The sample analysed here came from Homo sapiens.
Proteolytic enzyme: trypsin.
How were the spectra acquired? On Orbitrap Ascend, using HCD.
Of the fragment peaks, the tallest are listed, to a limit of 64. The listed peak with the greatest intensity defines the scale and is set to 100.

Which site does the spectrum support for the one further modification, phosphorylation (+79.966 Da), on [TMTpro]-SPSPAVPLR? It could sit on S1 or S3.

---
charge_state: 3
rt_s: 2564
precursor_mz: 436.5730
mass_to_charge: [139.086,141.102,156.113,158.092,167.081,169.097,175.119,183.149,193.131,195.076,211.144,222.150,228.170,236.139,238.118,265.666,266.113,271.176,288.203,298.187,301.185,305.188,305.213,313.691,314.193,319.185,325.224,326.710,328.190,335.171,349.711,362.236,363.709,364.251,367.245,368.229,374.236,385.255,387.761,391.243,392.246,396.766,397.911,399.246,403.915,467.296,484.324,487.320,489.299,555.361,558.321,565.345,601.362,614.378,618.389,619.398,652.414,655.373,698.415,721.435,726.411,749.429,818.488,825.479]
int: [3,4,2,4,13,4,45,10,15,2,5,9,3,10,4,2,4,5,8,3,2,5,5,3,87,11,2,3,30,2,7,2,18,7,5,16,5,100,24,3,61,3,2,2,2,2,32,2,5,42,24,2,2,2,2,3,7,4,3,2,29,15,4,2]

The site of modification is S3; the peptide is [TMTpro]-SPS[Phospho]PAVPLR. With the modification on S3 there is a fit to b1 at 392.246 and b2 at 489.299; with it on S1 there is not.

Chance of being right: 0.98
Assigned peaks: 385.26: y3, 392.25: b1, 175.12: y1, 555.36: y5, 484.32: y4, 726.41: b5-H3PO4, 558.32: b3-H3PO4, 368.23: y3-NH3, 193.13: y3^2, 183.15: int(PL-CO), 288.20: y2, 364.25: a1, 652.41: y6, 489.30: b2, 271.18: y2-NH3, 305.21: whole tag, 211.14: int(PL), 367.25: y3-H2O, 158.09: y1-NH3, 169.10: int(PA), 655.37: b4-H3PO4, 141.10: int(PA-CO), 818.49: y8-H3PO4, 326.71: y6^2, 403.92: precursor-H3PO4^3, 721.44: y7-H3PO4, 825.48: b6-H3PO4, 467.30: y4-NH3